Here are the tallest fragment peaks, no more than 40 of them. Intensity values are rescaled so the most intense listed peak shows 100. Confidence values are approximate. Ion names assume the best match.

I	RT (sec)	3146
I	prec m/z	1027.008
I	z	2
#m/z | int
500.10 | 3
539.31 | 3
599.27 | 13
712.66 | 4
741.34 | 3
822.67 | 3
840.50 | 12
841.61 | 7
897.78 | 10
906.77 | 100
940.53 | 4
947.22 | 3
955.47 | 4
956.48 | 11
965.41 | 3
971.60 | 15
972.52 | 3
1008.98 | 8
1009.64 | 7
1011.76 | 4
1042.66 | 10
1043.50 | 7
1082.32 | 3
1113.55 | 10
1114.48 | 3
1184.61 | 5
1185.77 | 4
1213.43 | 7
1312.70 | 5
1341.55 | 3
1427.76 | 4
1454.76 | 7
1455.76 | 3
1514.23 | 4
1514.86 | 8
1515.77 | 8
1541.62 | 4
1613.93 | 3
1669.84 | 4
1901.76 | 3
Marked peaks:
- y5, 599.27
- y6, 712.66
- y7, 840.50
- y8, 971.60
- y9, 1042.66
- y10, 1113.55
- y11, 1184.61
- y12, 1312.70
- y13, 1427.76
- y14, 1514.86
- y15, 1613.93
- y17^2, 906.77
- b6, 539.31
- b8, 741.34
- b10, 940.53
- b11, 1011.76
- b14, 1341.55
- b15, 1454.76
- b16, 1541.62
- b17, 1669.84
- y7-H2O, 822.67
- y17-H2O^2, 897.78
- y18-H2O^2, 947.22
- y8 iso1, 972.52
- y9 iso1, 1043.50
- y10 iso1, 1114.48
- y11 iso1, 1185.77
- b15 iso1, 1455.76
- y14 iso1, 1515.77
Best match: AAVPTVSDQAAAMQLSQC(cam)AK(+6)
Assignment confidence: very strong, 99%
Next best: none
Mods: carbamidomethylation on C18 and a heavy SILAC label on K20
Chemical formula: C78[13C]6H143N25O30S2
Bonds covered: 14 of 19
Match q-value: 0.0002
Protein: Talin-2 (Tln2, Q71LX4)
Precursor neutral mass: 2052.001 Da
Residues the ladder does not order: A1-V3, P4-T5, C18-K20

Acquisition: The sample originates from Mus musculus. Conditions of this sample: strain: TtT/GF; material: cultured cells; silac mix: vehicle (light) and SB431542 TGFβ receptor I inhibitor (heavy); fraction: fraction 21. The proteins had been digested by trypsin. Mass spectrometer: LTQ Orbitrap. MS2 resolution: low (0.5 m/z tolerance).